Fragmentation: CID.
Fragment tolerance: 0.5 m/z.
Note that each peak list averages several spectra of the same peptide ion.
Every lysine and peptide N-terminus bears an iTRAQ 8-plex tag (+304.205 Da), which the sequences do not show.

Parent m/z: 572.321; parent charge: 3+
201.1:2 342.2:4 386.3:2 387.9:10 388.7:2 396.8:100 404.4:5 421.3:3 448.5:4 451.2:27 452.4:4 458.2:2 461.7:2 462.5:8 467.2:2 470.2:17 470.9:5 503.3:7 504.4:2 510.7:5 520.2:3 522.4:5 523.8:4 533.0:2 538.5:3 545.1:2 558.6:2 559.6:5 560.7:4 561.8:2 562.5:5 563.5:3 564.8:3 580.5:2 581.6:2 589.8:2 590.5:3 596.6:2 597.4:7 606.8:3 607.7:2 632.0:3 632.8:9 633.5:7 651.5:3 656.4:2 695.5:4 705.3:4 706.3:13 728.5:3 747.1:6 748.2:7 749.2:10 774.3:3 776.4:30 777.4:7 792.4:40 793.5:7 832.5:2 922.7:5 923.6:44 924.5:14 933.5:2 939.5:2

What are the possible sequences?
VVSGEFPDEK
Probability: 99%

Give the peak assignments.
* 387.9 = y4-18(2+)
* 396.8 = y4(2+)
* 404.4 = b1
* 451.2 = y1
* 452.4 = y1 iso1
* 462.5 = b6(2+)
* 470.2 = y5(2+)
* 503.3 = b2
* 504.4 = b2 iso1
* 590.5 = b3
* 606.8 = y8(2+)
* 632.8 = b9(2+)
* 695.5 = y3
* 776.4 = b5
* 777.4 = b5 iso1
* 792.4 = y4
* 793.5 = y4 iso1
* 923.6 = b6
* 924.5 = b6 iso1
* 939.5 = y5

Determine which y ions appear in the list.
y1, y3, y4, y5 and y8.

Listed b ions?
b1, b2, b3, b5, b6 and b9.